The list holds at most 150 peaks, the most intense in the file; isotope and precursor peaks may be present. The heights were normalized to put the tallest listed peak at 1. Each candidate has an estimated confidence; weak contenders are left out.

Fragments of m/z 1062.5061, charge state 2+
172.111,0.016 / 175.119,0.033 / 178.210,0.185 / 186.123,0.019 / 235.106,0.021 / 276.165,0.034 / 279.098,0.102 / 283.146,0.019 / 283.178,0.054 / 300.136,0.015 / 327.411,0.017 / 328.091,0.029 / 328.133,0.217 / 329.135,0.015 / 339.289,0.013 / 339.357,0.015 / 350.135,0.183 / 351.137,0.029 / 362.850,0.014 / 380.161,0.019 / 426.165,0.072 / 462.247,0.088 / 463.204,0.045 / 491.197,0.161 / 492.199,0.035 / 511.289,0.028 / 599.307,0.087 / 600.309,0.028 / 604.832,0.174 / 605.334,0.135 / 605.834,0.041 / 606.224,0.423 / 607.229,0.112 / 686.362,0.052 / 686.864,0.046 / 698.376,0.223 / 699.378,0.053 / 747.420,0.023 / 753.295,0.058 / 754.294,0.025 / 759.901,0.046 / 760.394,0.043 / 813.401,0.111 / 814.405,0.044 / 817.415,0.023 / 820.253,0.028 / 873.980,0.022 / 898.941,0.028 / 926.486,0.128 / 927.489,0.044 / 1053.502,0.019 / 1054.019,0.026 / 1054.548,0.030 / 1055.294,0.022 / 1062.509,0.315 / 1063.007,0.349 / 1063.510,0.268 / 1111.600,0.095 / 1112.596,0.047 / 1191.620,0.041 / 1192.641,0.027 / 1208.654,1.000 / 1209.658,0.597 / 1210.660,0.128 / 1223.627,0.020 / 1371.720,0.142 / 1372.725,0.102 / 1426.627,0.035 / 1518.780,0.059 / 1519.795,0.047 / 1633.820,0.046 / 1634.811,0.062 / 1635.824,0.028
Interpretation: C[+39.9949]LAYDFYPGKIDVHWTR (confidence 70%)
Matched peaks:
175.12	y1
186.12	internal-GK
235.11	internal-AY
276.17	y2
279.10	internal-YD
283.18	internal-PGK
300.14	a3
328.13	b3
329.14	b3 13C
350.14	internal-AYD
351.14	internal-AYD 13C
426.17	internal-YDF
462.25	y3
463.20	a4
491.20	b4
492.20	b4 13C
511.29	internal-PGKID
599.31	y4
600.31	y4 13C
604.83	y10++
605.33	y10++ 13C
605.83	y10++ 13C2
606.22	b5
607.23	b5 13C
686.36	y11++
686.86	y11++ 13C
698.38	y5
699.38	y5 13C
753.30	b6
754.29	b6 13C
759.90	y12++
813.40	y6
814.41	y6 13C
817.42	y13++
898.94	y14++
926.49	y7
927.49	y7 13C
1053.50	precursor-H2O++
1062.51	precursor++
1063.01	precursor++ 13C
1063.51	precursor++ 13C2
1111.60	y9
1112.60	y9 13C
1191.62	y10-NH3
1208.65	y10
1209.66	y10 13C
1210.66	y10 13C2
1371.72	y11
1372.73	y11 13C
1426.63	b12
1518.78	y12
1519.80	y12 13C
1633.82	y13
1634.81	y13 13C
1635.82	y13 13C2

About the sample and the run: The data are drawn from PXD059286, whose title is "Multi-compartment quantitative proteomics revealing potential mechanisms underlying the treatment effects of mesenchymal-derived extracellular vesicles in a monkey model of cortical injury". The sample analysed here came from Macaca mulatta. Sample details: material: depleted plasma; health: cortical injury of primary motor cortex; time: 14 days after injury (before second infusion). Protease used: trypsin. Spectra were recorded on Orbitrap Fusion Lumos using HCD fragmentation.